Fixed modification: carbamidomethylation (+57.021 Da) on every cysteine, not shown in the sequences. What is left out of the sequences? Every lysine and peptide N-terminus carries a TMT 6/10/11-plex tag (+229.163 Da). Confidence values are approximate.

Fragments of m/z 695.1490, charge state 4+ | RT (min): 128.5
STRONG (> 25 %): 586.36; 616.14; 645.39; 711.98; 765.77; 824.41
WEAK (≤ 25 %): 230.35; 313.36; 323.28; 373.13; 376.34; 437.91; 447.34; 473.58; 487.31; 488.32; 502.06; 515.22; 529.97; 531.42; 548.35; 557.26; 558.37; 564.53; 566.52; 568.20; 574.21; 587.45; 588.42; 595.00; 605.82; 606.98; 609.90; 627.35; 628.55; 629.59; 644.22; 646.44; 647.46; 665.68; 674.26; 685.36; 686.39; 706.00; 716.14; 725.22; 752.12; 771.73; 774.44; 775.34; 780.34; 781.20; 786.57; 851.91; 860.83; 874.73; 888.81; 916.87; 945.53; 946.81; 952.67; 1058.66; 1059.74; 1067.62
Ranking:
  VSDPFVALCETVVEKPTAK, probability 99%
Modified residues: only the fixed ones
Chemical formula: C117[13C]12H212N25[15N]3O36S
Monoisotopic mass: 2776.5653 Da
Error: +0.6 ppm
Source protein: Small nuclear ribonucleoprotein component (PAPYR_3939, A0ABQ8UKZ9)
Protein positions: 702-720
Taxon: Paratrimastix pyriformis
Residues the ladder does not order: V1-A7, P16-T17, A18-K19
Peak annotations: 323.28 is y_4 2+, 447.34 is y_2, 502.06 is y_5 2+, 529.97 is b_8 2+, 566.52 is y_6 2+, 609.90 is b_9 2+, 616.14 is y_7 2+, 627.35 is y_4-H2O, 645.39 is y_4, 646.44 is y_4 13C, 716.14 is y_9 2+, 725.22 is b_11 2+, 765.77 is b_12-H2O 2+, 774.44 is b_12 2+, 824.41 is b_13 2+, 860.83 is y_11 2+, 945.53 is b_7, 1058.66 is b_8, 1059.74 is b_8 13C

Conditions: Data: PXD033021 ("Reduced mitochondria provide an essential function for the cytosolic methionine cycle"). Species of origin: Paratrimastix pyriformis. Sample conditions: material: cells; tmt channels: differential centrifugation subcellular fractions (LOPIT). The digesting enzyme was trypsin. Precursors were fragmented using CID; instrument: Orbitrap Fusion. The fragment scans are low resolution (about ±0.5 m/z).